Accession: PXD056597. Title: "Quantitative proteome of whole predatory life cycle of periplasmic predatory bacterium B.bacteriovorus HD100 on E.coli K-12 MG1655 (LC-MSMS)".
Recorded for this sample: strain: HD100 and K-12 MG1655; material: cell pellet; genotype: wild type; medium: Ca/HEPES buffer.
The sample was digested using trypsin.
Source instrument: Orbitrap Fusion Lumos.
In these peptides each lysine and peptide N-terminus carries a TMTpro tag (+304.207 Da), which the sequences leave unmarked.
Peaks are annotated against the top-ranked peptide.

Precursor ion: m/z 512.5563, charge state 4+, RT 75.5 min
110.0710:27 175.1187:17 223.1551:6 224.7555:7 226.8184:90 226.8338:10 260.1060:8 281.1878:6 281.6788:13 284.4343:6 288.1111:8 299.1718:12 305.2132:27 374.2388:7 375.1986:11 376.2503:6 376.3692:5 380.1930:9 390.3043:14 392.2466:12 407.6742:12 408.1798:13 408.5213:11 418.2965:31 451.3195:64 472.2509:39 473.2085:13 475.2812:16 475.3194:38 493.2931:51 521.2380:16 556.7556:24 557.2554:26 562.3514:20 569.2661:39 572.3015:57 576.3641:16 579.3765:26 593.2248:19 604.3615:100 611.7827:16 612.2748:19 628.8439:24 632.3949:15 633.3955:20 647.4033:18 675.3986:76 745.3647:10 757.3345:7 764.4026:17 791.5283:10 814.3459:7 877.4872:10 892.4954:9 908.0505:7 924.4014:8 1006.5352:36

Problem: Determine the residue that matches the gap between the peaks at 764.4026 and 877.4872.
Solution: With a residue mass of 113.0841, leucine or isoleucine (L/I) matches the gap of 113.0846.

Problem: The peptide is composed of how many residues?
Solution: 13 residues long.

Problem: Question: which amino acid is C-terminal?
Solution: K, lysine.

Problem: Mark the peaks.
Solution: imm(H) = 110.0710; y2-NH3^2+ = 281.6788; intact tag = 305.2132; int LEH = 380.1930; b1 = 392.2466; y1 = 451.3195; b2-H2O = 475.2812; b2 = 493.2931; y2-NH3 = 562.3514; b8^2+ = 572.3015; y2 = 579.3765; b9^2+ = 628.8439; y8-H2O^2+ = 633.3955; b5 = 764.4026; y4 = 791.5283; b6 = 877.4872; b7 = 1006.5352

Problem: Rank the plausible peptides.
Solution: STVDGLEHLVIQK
Certainty: 0.99

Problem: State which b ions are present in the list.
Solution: b1, b2, b5, b6, b7, b8 and b9.